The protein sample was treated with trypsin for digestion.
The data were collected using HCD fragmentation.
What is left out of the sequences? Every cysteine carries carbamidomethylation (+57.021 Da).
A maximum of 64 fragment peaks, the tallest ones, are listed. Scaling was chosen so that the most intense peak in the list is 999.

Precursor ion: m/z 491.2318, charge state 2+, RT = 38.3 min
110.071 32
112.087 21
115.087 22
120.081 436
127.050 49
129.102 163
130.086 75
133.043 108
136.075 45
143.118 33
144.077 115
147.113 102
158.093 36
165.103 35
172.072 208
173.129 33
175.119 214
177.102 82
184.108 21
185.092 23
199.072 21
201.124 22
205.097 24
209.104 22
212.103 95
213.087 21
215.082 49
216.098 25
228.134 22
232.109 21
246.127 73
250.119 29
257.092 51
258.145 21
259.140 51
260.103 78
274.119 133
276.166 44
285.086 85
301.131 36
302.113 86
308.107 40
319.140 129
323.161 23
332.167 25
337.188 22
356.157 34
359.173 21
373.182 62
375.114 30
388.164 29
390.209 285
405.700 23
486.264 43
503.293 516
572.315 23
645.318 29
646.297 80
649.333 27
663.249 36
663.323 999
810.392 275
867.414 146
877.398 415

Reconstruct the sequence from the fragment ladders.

A precursor at m/z 491.2318 with charge 2+ means a neutral mass of 980.449 Da.

y ladder as read from the C-terminus, with water plus a proton (19.018) as the base:
y1 175.119: +156.101 = R
y2 276.166: +101.047 = T
y3 390.209: +114.043 = N
y4 503.293: +113.084 = L/I
y5 663.323: +160.030 = C(+57.02)
y6 810.392: +147.069 = F
y7 867.414: +57.022 = G
Subtracting the last y ion from MH+: 114.04 = N

b series read N-terminus first; origin at a proton (1.007):
b2 172.072: +171.065 = a gap (could be G + N, in either order)
b3 319.140: +147.068 = F

Assigned peptide NGFCLNTR, theoretical mass 980.450 Da. The masses do not tell L from I, so that choice is not read from the ladders.

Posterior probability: 0.99
Ion assignments:
112.09	immonium R-NH3
120.08	immonium F
133.04	immonium C(cam)
144.08	a2
158.09	y1-NH3
172.07	b2
175.12	y1
177.10	int GF-CO
205.10	int GF
216.10	int NT
228.13	int LN
259.14	y2-NH3
276.17	y2
301.13	b3-H2O
302.11	b3-NH3
308.11	int FC
319.14	b3
323.16	y5-H2O(2+)
332.17	y5(2+)
373.18	y3-NH3
388.16	int CLN
390.21	y3
405.70	y6(2+)
486.26	y4-NH3
503.29	y4
645.32	y5-H2O
646.30	y5-NH3
663.32	y5
810.39	y6
867.41	y7